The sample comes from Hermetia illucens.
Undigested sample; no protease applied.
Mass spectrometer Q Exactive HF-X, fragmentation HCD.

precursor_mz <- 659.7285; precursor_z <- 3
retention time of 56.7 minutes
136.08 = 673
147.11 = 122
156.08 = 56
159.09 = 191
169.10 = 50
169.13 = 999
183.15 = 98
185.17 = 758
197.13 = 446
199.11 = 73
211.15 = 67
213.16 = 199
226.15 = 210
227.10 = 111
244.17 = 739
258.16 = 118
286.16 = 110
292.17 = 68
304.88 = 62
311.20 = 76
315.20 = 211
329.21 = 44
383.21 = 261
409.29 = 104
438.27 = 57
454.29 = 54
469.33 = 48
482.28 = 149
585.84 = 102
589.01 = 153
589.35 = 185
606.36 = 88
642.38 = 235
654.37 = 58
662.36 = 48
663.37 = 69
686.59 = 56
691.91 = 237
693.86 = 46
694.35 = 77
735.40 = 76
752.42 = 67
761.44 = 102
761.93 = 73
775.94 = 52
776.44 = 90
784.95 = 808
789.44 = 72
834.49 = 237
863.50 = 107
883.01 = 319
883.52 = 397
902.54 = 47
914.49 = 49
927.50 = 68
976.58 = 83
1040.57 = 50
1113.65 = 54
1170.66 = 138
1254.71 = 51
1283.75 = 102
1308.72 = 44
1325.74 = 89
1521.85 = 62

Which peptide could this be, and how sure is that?
VIPVWVLGHLKEYKAPK [confident]

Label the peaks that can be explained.
- Imm-Y, 136.08
- y1, 147.11
- Imm-W, 159.09
- AP internal, 169.10
- PV-CO internal, 169.13
- IP-CO internal, 183.15
- a2, 185.17
- PV internal, 197.13
- IP internal, 211.15
- b2, 213.16
- y2-H2O, 226.15
- y2, 244.17
- VW-CO internal, 258.16
- VW internal, 286.16
- YK internal, 292.17
- y3, 315.20
- PVW internal, 383.21
- PVWV internal, 482.28
- y10 2+, 585.84
- y15 3+, 589.01
- y15 3+ M+1, 589.35
- y5, 606.36
- y11 2+, 642.38
- y12 2+, 691.91
- y6, 735.40
- y13-H2O 2+, 775.94
- y13-NH3 2+, 776.44
- y13 2+, 784.95
- y14 2+, 834.49
- y7, 863.50
- y15 2+, 883.01
- y15 2+ M+1, 883.52
- y8, 976.58
- y9, 1113.65
- y10, 1170.66
- y11, 1283.75